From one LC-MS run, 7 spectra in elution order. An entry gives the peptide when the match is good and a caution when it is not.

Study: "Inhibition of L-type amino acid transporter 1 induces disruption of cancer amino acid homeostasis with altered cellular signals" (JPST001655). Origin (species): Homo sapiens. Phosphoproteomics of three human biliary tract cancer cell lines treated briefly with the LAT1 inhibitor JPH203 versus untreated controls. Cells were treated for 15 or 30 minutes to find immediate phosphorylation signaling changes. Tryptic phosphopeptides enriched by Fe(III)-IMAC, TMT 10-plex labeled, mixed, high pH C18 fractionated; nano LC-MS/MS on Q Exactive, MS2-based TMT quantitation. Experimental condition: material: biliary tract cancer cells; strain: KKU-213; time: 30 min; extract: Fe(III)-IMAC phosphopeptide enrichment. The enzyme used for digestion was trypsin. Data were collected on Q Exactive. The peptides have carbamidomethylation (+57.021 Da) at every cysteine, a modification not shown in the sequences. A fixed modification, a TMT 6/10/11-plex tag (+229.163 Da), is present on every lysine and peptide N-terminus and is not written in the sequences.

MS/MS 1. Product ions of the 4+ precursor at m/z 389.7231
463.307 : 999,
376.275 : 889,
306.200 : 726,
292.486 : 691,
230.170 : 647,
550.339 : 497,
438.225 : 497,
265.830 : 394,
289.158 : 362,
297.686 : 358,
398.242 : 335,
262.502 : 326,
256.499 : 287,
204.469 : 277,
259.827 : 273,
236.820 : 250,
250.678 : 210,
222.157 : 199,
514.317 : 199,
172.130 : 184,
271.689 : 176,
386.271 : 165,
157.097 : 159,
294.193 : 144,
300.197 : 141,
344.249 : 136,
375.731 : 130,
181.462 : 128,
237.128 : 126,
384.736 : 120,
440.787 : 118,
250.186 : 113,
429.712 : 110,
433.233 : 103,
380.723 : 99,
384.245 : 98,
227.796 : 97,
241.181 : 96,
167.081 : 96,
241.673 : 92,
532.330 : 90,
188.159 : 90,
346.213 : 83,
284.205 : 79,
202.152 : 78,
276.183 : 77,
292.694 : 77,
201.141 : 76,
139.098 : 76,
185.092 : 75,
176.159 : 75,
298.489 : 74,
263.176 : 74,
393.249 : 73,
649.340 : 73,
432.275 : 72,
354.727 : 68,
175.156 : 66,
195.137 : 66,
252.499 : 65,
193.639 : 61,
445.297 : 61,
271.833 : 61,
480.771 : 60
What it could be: {"RRS[+79.9663]PSLSSK": "high, 99%"}
Marked peaks: 181.462 b(2)³⁺ | 193.639 b(1)²⁺ | 230.170 whole tag | 237.128 b(3)³⁺ | 263.176 b(2)-NH3²⁺ | 271.689 b(2)²⁺ | 298.489 b(5)³⁺ | 306.200 b(3)-H3PO4²⁺ | 354.727 b(4)-H3PO4²⁺ | 375.731 y(5)²⁺ | 376.275 y(1) | 386.271 b(1) | 398.242 b(5)-H3PO4²⁺ | 438.225 b(5)-H2O²⁺ | 445.297 y(2)-H2O | 463.307 y(2) | 532.330 y(3)-H2O | 550.339 y(3)

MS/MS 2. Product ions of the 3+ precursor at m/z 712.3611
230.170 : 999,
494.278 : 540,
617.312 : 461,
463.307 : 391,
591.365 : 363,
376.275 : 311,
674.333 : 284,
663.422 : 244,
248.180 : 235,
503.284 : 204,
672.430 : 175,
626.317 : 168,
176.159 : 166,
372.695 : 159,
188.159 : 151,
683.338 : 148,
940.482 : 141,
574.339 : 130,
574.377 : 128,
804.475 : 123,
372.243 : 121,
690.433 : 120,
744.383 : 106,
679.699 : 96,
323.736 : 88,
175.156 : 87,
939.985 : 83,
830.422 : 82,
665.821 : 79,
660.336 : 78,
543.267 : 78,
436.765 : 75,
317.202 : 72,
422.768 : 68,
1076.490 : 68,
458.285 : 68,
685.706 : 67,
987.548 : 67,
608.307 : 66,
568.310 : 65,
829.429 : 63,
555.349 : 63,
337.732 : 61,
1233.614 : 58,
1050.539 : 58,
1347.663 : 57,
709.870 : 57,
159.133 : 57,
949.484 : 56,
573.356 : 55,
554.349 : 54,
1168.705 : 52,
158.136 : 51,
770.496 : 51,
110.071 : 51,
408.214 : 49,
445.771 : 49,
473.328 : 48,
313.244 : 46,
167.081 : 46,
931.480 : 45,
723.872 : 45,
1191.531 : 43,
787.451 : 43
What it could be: {"SKS[+79.9663]EDMDNVQSK": "high, 98%"}
Marked peaks: 230.170 whole tag | 317.202 b(1) | 337.732 b(2)²⁺ | 372.243 b(3)-H3PO4²⁺ | 376.275 y(1) | 436.765 b(4)-H3PO4²⁺ | 463.307 y(2) | 494.278 b(5)-H3PO4²⁺ | 543.267 b(5)²⁺ | 573.356 y(3)-H2O | 574.339 y(3)-NH3 | 591.365 y(3) | 617.312 b(7)-H3PO4²⁺ | 674.333 b(8)-H3PO4²⁺ | 679.699 precursor-H3PO4³⁺ | 690.433 y(4) | 723.872 b(9)-H3PO4²⁺ | 787.451 y(5)-NH3 | 804.475 y(5) | 987.548 b(5)-H3PO4 | 1050.539 y(7) | 1233.614 b(7)-H3PO4 | 1347.663 b(8)-H3PO4

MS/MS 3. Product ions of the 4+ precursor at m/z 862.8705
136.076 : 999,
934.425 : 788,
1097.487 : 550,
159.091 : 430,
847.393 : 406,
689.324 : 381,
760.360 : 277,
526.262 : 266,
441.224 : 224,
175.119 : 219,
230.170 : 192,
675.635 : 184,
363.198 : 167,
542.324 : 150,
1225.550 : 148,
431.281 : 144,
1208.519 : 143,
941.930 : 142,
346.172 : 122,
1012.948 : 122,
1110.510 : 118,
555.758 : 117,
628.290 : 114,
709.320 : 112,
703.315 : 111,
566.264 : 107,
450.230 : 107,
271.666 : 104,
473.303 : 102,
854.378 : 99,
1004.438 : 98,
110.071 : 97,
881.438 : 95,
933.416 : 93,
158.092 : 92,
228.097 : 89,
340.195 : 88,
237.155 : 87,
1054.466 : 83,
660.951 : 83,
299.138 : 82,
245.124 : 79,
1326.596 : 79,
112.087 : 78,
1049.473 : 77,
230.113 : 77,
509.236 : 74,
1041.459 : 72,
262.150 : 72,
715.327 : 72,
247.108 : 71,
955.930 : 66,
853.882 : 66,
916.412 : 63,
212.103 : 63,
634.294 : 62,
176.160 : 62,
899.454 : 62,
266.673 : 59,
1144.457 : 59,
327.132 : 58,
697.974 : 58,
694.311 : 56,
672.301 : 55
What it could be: {"SRS[+79.9663]HSDNDRPNCSWNTQYSSAYYTSR": "fairly high, 95%"}
Marked peaks: 110.071 Imm-H | 112.087 Imm-R-NH3 | 136.076 Imm-Y | 158.092 y(1)-NH3 | 159.091 Imm-W | 175.119 y(1) | 212.103 internal-PN | 230.113 internal-TQ | 230.170 whole tag | 237.155 b(2)²⁺ | 245.124 y(2)-NH3 | 262.150 y(2) | 271.666 b(3)-H3PO4²⁺ | 299.138 internal-YY-CO | 327.132 internal-YY | 340.195 b(4)-H3PO4²⁺ | 346.172 y(3)-NH3 | 363.198 y(3) | 441.224 b(6)-H3PO4²⁺ | 473.303 b(2) | 509.236 y(4)-NH3 | 526.262 y(4) | 542.324 b(3)-H3PO4 | 555.758 b(8)-H3PO4²⁺ | 672.301 y(5)-NH3 | 689.324 y(5) | 760.360 y(6) | 847.393 y(7) | 881.438 b(6)-H3PO4 | 916.412 y(8)-H2O | 934.425 y(8) | 955.930 b(14)-H3PO4²⁺ | 1012.948 b(15)-H3PO4²⁺ | 1097.487 y(9) | 1110.510 b(8)-H3PO4 | 1208.519 y(10)-NH3 | 1225.550 y(10) | 1326.596 y(11)

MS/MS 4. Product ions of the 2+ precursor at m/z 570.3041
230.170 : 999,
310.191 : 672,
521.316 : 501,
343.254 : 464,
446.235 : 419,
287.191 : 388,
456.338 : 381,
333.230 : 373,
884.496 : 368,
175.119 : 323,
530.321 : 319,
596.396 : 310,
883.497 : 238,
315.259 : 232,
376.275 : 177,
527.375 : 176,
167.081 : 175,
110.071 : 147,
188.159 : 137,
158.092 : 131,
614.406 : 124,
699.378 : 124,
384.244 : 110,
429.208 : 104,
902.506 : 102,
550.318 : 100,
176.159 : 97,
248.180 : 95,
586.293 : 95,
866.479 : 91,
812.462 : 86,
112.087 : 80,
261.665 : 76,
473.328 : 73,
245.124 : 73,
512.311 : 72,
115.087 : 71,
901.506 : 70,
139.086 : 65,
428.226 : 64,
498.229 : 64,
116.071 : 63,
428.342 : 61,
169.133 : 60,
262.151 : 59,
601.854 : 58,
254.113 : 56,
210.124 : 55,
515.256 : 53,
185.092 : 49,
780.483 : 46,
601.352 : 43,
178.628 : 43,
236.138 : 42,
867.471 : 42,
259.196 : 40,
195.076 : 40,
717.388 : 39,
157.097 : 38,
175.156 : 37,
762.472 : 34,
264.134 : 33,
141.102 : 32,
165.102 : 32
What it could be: {"LLAS[+79.9663]PSSR": "fairly high, 95%"}
Marked peaks: 112.087 Imm-R-NH3 | 158.092 y(1)-NH3 | 175.119 y(1) | 230.170 whole tag | 245.124 y(2)-NH3 | 262.151 y(2) | 315.259 a(1) | 343.254 b(1) | 428.226 y(4)-H2O | 428.342 a(2) | 429.208 y(4)-NH3 | 446.235 y(4) | 456.338 b(2) | 515.256 y(5)-H3PO4 | 521.316 precursor-H3PO4²⁺ | 527.375 b(3) | 586.293 y(6)-H3PO4 | 596.396 b(4)-H3PO4 | 699.378 y(7)-H3PO4 | 780.483 b(6)-H3PO4

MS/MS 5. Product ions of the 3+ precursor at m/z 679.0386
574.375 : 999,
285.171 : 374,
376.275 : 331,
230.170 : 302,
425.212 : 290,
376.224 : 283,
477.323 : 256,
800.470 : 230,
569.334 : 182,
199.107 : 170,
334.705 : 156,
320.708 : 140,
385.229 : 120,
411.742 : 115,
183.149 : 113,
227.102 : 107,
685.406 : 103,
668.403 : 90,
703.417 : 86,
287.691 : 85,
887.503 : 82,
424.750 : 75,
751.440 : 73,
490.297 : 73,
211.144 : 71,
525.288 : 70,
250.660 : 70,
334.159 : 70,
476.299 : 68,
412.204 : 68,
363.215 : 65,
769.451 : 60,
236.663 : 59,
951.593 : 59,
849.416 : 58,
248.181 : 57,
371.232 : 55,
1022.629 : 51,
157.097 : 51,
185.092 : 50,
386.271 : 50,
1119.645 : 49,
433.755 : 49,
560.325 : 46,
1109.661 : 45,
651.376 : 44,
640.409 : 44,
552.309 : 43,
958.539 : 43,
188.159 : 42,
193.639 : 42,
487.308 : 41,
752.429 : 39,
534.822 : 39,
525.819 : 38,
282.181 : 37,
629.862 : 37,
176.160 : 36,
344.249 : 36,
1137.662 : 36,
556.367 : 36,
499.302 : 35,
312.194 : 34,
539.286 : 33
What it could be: {"RNS[+79.9663]VTPLASPEPTK": "high, 99%"}
Marked peaks: 157.097 internal-SP-CO | 183.149 internal-PL-CO | 185.092 internal-SP | 193.639 b(1)²⁺ | 199.107 internal-TP | 211.144 internal-PL | 227.102 internal-PE | 230.170 whole tag | 250.660 b(2)²⁺ | 282.181 internal-PLA | 285.171 b(3)-H3PO4²⁺ | 287.691 y(3)²⁺ | 334.159 b(3)²⁺ | 334.705 b(4)-H3PO4²⁺ | 376.275 y(1) | 385.229 b(5)-H3PO4²⁺ | 386.271 b(1) | 425.212 b(5)-H2O²⁺ | 433.755 b(6)-H3PO4²⁺ | 477.323 y(2) | 490.297 b(7)-H3PO4²⁺ | 525.819 b(8)-H3PO4²⁺ | 539.286 b(7)²⁺ | 556.367 y(3)-H2O | 569.334 b(3)-H3PO4 | 574.375 y(3) | 668.403 b(4)-H3PO4 | 685.406 y(4)-H2O | 703.417 y(4) | 769.451 b(5)-H3PO4 | 800.470 y(5) | 849.416 b(5)-H2O | 887.503 y(6) | 958.539 y(7) | 1137.662 b(9)-H3PO4

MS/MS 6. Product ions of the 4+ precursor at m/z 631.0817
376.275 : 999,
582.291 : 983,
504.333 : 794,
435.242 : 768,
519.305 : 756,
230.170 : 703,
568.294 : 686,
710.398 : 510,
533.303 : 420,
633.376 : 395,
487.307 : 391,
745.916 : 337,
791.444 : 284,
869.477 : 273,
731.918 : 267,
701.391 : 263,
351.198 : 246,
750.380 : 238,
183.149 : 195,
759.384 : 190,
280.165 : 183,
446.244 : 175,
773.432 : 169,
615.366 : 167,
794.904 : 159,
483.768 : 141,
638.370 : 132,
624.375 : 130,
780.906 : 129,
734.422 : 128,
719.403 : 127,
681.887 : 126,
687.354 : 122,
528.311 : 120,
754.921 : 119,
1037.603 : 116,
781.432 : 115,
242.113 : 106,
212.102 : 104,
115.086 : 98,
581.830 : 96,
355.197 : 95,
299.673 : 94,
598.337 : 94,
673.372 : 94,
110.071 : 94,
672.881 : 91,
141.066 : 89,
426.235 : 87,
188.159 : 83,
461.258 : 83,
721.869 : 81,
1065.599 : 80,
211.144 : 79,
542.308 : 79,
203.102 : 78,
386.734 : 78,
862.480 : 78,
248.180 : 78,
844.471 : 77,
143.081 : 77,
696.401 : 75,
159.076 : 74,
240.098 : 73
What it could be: {"NNSRVS[+79.9663]PVPLSGAAAGTEQK": "fairly high, 90%"}
Marked peaks: 115.086 internal-AA-CO | 141.066 internal-GT-H2O | 143.081 internal-AA | 159.076 internal-GT | 183.149 internal-PL-CO | 211.144 internal-PL | 230.170 whole tag | 351.198 b(4)²⁺ | 355.197 internal-PLSG | 376.275 y(1) | 426.235 internal-PLSGA | 435.242 b(6)-H3PO4²⁺ | 483.768 b(7)-H3PO4²⁺ | 487.307 y(2)-NH3 | 504.333 y(2) | 533.303 b(8)-H3PO4²⁺ | 581.830 b(9)-H3PO4²⁺ | 582.291 b(8)²⁺ | 615.366 y(3)-H2O | 633.376 y(3) | 638.370 b(10)-H3PO4²⁺ | 681.887 b(11)-H3PO4²⁺ | 687.354 b(10)²⁺ | 701.391 b(4) | 710.398 b(12)-H3PO4²⁺ | 721.869 b(11)-H2O²⁺ | 734.422 y(4) | 745.916 b(13)-H3PO4²⁺ | 750.380 b(12)-H2O²⁺ | 759.384 b(12)²⁺ | 773.432 y(5)-H2O | 781.432 b(14)-H3PO4²⁺ | 791.444 y(5) | 794.904 b(13)²⁺ | 844.471 y(6)-H2O | 862.480 y(6) | 869.477 b(6)-H3PO4 | 1065.599 b(8)-H3PO4

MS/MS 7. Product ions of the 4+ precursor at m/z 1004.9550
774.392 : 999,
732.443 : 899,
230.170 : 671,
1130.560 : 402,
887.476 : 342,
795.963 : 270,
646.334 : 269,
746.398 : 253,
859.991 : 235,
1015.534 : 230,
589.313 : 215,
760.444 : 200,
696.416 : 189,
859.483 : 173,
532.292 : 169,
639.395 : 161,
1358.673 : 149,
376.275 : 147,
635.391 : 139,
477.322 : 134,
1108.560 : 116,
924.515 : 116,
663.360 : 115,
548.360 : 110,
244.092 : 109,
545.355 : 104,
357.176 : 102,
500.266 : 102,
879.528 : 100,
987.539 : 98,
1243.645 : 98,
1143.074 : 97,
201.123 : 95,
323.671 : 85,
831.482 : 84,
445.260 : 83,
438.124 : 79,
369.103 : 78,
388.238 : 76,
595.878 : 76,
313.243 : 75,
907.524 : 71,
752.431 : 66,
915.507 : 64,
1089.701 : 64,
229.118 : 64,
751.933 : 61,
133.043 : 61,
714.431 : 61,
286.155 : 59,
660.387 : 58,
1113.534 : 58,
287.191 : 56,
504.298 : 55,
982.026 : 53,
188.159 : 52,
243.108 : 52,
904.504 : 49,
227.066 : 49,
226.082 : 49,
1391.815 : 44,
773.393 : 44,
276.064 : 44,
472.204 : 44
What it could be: {"GTGSGGQLQDLDCS[+79.9663]S[+79.9663]SDDEGAAQNSTKPSATK": "very low, 35%", "GTGSGGQLQDLDCSS[+79.9663]S[+79.9663]DDEGAAQNSTKPSATK": "very low, 35%", "GTGSGGQLQDLDCS[+79.9663]SS[+79.9663]DDEGAAQNSTKPSATK": "very low, 30%"}
The fragments leave the site open.
Marked peaks for the first candidate: 133.043 Imm-C(cam) | 201.123 internal-DL-CO | 229.118 internal-DL | 230.170 whole tag | 243.108 internal-QN | 244.092 internal-QD | 276.064 internal-DC | 287.191 b(1) | 357.176 internal-LQD | 376.275 y(1) | 388.238 b(2) | 445.260 b(3) | 472.204 internal-QDLD | 477.322 y(2) | 504.298 a(4) | 532.292 b(4) | 545.355 y(6)²⁺ | 548.360 y(3) | 589.313 b(5) | 595.878 y(7)²⁺ | 635.391 y(4) | 639.395 y(8)²⁺ | 646.334 b(6) | 660.387 internal-NSTK | 696.416 y(9)²⁺ | 714.431 y(5)-H2O | 732.443 y(5) | 746.398 a(7) | 751.933 y(10)-NH3²⁺ | 752.431 y(10)-NH3²⁺ isotope | 760.444 y(10)²⁺ | 774.392 b(7) | 795.963 y(11)²⁺ | 831.482 y(12)²⁺ | 859.483 a(8) | 859.991 y(13)²⁺ | 887.476 b(8) | 915.507 y(14)-H2O²⁺ | 924.515 y(14)²⁺ | 982.026 y(15)²⁺ | 987.539 a(9) | 1015.534 b(9) | 1089.701 y(6) | 1113.534 b(10)-NH3 | 1130.560 b(10) | 1243.645 b(11) | 1358.673 b(12) | 1391.815 y(9)